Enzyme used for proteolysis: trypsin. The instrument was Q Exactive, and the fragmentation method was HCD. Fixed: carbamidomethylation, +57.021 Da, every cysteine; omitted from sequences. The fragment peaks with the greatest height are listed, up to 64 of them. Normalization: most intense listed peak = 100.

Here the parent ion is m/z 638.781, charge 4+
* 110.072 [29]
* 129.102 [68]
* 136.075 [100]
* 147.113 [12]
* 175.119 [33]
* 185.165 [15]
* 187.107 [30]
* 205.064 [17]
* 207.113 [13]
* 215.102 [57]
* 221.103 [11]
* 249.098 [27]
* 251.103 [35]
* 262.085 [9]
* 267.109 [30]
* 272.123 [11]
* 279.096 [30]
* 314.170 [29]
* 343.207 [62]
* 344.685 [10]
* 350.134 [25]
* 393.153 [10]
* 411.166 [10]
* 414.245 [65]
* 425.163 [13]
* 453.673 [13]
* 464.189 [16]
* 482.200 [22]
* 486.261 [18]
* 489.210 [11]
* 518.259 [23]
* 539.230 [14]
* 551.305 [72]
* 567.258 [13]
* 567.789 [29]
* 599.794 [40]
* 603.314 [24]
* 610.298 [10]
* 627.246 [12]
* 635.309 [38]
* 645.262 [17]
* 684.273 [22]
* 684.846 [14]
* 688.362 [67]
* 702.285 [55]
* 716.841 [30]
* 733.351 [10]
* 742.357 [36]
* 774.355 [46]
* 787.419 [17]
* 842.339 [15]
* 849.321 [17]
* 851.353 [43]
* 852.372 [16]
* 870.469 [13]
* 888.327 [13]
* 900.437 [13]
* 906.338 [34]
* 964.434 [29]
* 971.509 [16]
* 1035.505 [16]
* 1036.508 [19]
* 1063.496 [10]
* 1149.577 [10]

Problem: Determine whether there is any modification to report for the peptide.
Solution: Yes. Reportable: oxidation on M8 and oxidation on M16.

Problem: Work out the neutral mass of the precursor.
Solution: Taking the proton mass 1.00728 off the m/z and then multiplying by 4 gives 2551.095 Da.

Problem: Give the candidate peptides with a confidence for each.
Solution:
* EHSGAYGM[+15.9949]GVDYAYTM[+15.9949]VHHAPAR, probability 0.99

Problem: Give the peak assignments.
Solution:
110.07  H immonium
136.08  Y immonium
175.12  y1
187.11  internal-VD-CO
205.06  internal-GM[+15.9949]
215.10  internal-VD
249.10  b2-H2O
251.10  internal-DY-CO
262.09  internal-GM[+15.9949]G
267.11  b2
272.12  internal-GVD
279.10  internal-DY
343.21  y3
344.69  y6++
350.13  internal-DYA
393.15  b4-H2O
411.17  b4
414.25  y4
425.16  b8++
453.67  b9++
464.19  b5-H2O
482.20  b5
486.26  y9-CH4SO++
518.26  y9++
551.31  y5
567.79  y10-CH4SO++
599.79  y10++
603.31  y11-CH4SO++
627.25  b6-H2O
635.31  y11++
645.26  b6
684.27  b7-H2O
684.85  y12-CH4SO++
688.36  y6
702.29  b7
716.84  y12++
742.36  y13-CH4SO++
774.36  y13++
842.34  b9-CH4SO
849.32  b8
870.47  y8-CH4SO
888.33  b9-H2O
906.34  b9
971.51  y9-CH4SO
1035.51  y9
1036.51  y9 iso1